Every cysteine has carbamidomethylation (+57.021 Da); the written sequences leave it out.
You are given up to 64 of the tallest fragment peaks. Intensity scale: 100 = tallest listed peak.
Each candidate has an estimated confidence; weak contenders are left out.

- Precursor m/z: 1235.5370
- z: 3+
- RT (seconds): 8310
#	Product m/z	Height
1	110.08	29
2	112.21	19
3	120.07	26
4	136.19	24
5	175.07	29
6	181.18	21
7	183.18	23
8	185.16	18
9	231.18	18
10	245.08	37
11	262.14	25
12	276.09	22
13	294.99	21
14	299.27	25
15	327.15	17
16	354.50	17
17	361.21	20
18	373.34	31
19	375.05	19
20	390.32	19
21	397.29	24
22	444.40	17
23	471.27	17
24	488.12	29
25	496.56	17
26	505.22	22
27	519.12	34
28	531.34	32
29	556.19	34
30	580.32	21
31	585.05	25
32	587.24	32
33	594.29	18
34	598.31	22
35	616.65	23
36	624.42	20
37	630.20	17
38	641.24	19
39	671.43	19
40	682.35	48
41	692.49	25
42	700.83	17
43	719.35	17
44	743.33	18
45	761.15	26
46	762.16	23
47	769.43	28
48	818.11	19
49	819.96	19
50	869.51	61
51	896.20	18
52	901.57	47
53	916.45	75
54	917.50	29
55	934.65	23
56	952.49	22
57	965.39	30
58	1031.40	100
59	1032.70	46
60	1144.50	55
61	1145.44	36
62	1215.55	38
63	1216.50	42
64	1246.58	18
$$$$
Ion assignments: nothing assigned
Proposed peptide: none found
Precursor neutral mass: 3703.589 Da

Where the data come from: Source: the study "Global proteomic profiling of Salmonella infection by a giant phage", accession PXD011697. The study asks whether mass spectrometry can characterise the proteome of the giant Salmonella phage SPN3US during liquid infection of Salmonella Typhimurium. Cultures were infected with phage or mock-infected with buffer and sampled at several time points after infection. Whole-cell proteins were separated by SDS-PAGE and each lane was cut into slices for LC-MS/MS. Sample details: organism: Salmonella enterica serovar Typhimurium; material: cells; medium: M9CA medium with glucose. Digestion was done with trypsin. Data were collected on Orbitrap Fusion Lumos. Expect fragment mass errors of up to 0.5 m/z.